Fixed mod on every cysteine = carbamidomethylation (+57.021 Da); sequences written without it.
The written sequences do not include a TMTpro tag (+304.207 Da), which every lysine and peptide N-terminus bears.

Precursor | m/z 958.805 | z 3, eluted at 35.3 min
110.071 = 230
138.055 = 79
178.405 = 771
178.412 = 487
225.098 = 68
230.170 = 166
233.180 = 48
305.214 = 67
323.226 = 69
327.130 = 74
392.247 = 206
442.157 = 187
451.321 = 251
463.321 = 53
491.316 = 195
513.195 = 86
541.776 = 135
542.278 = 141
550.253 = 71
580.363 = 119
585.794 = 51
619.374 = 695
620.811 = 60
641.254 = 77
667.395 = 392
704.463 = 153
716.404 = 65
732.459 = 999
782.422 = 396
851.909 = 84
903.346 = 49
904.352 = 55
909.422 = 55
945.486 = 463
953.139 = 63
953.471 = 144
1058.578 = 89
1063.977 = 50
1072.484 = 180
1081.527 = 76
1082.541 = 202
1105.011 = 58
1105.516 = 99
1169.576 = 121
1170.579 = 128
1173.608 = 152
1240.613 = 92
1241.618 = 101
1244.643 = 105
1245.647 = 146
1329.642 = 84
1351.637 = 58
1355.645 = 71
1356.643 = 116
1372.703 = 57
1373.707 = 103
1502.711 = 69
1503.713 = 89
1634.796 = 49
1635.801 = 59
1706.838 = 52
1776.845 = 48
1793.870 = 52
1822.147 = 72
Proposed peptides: {"SVQLPNDDAQFDASHYDSEK": "99%"}
Monoisotopic mass: 2873.3965 Da | From protein: Histone-binding protein RBBP4 (RBBP4, Q09028) | Protein's organism: Homo sapiens | Measured neutral mass: 2873.393 Da | Termini: one end was not made by the enzyme
Ions assigned:
ion	m/z
imm H	110.071
internal SH	225.098
intact tag	305.214
internal PND	327.130
b1	392.247
internal PNDD	442.157
y1	451.321
a2	463.321
b2	491.316
internal PNDDA	513.195
y6++	541.776
y6++ M+1	542.278
y2	580.363
b3	619.374
y8++	620.811
internal PNDDAQ	641.254
y3	667.395
a4	704.463
b4	732.459
y4	782.422
y5	945.486
prec-NH3+++	953.139
prec-NH3+++ M+1	953.471
b7	1058.578
y6	1082.541
y7	1169.576
y7 M+1	1170.579
b8	1173.608
y8	1240.613
y8 M+1	1241.618
b9	1244.643
b9 M+1	1245.647
y9	1355.645
y9 M+1	1356.643
b10	1372.703
y10	1502.711
y10 M+1	1503.713
b12	1634.796
b12 M+1	1635.801

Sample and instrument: organism=Homo sapiens. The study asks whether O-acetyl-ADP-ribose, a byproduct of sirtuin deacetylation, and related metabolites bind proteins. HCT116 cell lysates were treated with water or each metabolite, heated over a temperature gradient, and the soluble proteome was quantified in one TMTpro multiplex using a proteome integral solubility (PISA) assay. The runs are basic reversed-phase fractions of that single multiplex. Sample conditions: strain: HCT116; material: cell lysate; extract: soluble fraction after 48-58 °C heat gradient; multiplexed treatments: water control, O-acetyl-ADP-ribose, ADP-ribose, nicotinamide, NAD, AMP (1 mM each). Peptides were produced with trypsin as the protease. The instrument in this experiment was Orbitrap Fusion Lumos; ions were fragmented by HCD.